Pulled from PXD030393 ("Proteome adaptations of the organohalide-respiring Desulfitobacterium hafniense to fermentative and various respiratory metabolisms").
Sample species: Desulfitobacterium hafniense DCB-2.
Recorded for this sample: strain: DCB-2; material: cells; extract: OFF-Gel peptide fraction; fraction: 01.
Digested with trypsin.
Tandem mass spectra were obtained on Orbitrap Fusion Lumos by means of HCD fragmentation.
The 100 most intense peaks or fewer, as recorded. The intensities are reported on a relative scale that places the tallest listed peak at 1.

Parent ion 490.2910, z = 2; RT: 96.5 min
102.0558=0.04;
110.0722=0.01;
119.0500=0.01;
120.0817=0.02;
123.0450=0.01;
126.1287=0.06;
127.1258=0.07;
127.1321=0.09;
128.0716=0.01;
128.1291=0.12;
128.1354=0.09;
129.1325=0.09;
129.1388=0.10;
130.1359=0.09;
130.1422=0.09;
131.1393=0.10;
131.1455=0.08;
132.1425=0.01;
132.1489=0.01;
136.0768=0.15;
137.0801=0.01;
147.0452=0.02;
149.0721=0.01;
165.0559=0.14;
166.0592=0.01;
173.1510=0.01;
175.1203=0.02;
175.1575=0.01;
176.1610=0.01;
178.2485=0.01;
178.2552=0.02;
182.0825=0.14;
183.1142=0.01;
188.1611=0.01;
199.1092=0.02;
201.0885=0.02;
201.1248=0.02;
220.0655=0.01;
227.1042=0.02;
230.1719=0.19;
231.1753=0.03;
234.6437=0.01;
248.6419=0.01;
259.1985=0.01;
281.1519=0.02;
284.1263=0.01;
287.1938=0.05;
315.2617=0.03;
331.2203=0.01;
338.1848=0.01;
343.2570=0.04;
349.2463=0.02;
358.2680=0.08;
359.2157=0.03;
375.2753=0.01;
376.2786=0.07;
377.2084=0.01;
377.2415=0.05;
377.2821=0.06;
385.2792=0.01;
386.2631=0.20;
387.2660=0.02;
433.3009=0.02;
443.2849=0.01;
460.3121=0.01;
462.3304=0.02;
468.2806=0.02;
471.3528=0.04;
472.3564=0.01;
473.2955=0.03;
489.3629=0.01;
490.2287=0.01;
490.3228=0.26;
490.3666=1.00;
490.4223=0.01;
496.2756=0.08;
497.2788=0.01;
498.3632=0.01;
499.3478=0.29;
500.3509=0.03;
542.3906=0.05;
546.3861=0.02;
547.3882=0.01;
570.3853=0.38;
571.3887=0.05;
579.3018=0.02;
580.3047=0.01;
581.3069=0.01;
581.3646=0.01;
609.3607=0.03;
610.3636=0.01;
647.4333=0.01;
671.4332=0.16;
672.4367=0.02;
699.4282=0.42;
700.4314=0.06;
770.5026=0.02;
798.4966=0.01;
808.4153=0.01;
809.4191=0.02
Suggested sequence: (+229.16)-GVLAEVY [0.95]
Mods: a TMT 6/10/11-plex tag on the N-terminus; Chemical formula: C43[13C]4H75N8[15N]O13; Theoretical neutral mass: 978.5589 Da; Intensity explained: 59%; Bonds covered: 6 of 6; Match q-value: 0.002; Protein's organism: Desulfitobacterium hafniense; Measured neutral mass: 978.567 Da; Specificity: one end was not made by the enzyme; Order taken from the database: none
Interpreted peaks:
E immonium 102.06
reporter ion 126.13
reporter ion 127.13
reporter ion 127.13
reporter ion 128.13
reporter ion 128.14
reporter ion 129.13
reporter ion 129.14
reporter ion 130.14
reporter ion 130.14
reporter ion 131.14
reporter ion 131.15
reporter ion M+1 132.14
reporter ion M+1 132.15
Y immonium 136.08
Y immonium M+1 137.08
y1 182.08
internal AE 201.09
intact tag 230.17
intact tag M+1 231.18
a1 259.20
y2 281.15
b1 287.19
a2 358.27
b2 386.26
b2 M+1 387.27
a3 471.35
a3 M+1 472.36
b3 499.35
b3 M+1 500.35
a4 542.39
b4 570.39
b4 M+1 571.39
a5 671.43
a5 M+1 672.44
b5 699.43
b5 M+1 700.43
a6 770.50
b6 798.50